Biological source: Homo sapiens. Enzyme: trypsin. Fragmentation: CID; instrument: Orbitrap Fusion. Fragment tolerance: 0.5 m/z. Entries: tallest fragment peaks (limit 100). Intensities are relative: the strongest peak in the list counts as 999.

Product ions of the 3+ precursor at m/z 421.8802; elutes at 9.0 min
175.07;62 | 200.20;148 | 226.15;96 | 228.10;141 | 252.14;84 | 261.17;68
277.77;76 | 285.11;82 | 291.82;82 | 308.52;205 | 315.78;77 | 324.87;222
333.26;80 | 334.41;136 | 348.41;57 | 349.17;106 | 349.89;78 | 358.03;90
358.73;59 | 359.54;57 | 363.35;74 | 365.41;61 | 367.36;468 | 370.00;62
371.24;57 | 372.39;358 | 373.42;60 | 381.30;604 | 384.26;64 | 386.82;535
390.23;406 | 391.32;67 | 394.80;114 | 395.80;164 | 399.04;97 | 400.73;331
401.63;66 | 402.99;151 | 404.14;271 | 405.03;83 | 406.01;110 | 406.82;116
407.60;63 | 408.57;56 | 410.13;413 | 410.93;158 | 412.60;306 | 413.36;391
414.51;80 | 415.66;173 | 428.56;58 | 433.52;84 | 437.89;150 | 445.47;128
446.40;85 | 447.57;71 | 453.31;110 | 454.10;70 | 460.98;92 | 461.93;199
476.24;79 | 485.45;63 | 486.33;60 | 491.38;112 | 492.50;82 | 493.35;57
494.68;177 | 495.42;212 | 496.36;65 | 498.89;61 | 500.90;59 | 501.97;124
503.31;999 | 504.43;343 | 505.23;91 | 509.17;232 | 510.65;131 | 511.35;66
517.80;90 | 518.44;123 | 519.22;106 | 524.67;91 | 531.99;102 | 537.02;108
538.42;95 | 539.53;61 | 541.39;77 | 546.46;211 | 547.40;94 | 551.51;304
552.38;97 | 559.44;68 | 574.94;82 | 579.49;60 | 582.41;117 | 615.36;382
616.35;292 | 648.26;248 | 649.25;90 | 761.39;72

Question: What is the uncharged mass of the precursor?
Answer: The calculation (m/z − 1.00728) × 3 returns 1262.619 Da.

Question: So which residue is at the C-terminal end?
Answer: K, lysine.

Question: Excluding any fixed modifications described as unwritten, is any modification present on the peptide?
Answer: Yes, report oxidation on M4.

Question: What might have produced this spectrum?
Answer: {"DKQM[+15.9949]ELLENK": 0.99}

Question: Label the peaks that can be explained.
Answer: b2-H2O+ = 226.15; y2+ = 261.17; b5++ = 324.87; b6-H2O++ or b3+ = 372.39; b6++ = 381.30; y3+ = 390.23; y3+ M+1 = 391.32; b7++ or y7-H2O++ = 437.89; y4+ = 503.31; y4+ M+1 = 504.43; b9++ = 559.44; y9++ = 574.94; b5+ = 648.26; b5+ M+1 = 649.25; b6+ = 761.39

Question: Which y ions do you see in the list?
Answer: y2, y3, y4 and y9.

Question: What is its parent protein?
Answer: Protein HTATIP2 (HTATIP2, Q9BUP3), residues 219 to 228.

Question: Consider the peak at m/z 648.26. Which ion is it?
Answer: What appears at m/z 648.26 is b5+, namely the first 5 residues (DKQME), charge 1+.